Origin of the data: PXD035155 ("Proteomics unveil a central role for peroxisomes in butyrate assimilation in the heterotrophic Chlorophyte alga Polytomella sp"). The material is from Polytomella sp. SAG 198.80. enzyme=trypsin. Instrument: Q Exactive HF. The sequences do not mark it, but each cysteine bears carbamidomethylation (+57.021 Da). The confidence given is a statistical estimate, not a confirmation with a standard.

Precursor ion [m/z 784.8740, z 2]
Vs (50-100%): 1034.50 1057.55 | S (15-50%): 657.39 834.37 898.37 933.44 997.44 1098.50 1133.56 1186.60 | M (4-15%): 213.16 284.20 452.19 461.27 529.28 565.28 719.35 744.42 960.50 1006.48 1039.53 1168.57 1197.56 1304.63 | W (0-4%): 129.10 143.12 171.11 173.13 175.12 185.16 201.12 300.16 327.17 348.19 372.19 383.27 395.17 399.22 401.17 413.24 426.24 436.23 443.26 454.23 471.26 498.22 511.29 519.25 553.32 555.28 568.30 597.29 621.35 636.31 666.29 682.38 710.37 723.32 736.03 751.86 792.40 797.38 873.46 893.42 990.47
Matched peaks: a2+ (173.13); y1+ (175.12); b2+ (201.12); b4+ (372.19); y3+ (395.17); a5+ (443.26); y4+ (452.19); b5-NH3+ (454.23); b5+ (471.26); b6-NH3+ (555.28); y5+ (565.28); y6+ (636.31); y7-CH4SO+ (719.35); y8+ (898.37); b9+ (933.44); y9+ (997.44); y10-CH4SO+ (1034.50); y10+ (1098.50); y11-CH4SO+ (1133.56); y11+ (1197.56); y13-CH4SO+ (1304.63)
Peptide matches: {"SLGNVTVDM[Oxidation]AIGGM[Dioxidation]R": "90%"}
Modified residues: oxidation on M9 and dioxidation on M14; Elemental formula: C62H109N19O24S2; Precursor error: +0.0 ppm; Cleavages seen: 10 of 14; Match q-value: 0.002; Protein: Citrate synthase (PPAR00522_LOCUS15355, A0A6U0X887); Protein positions: 61-75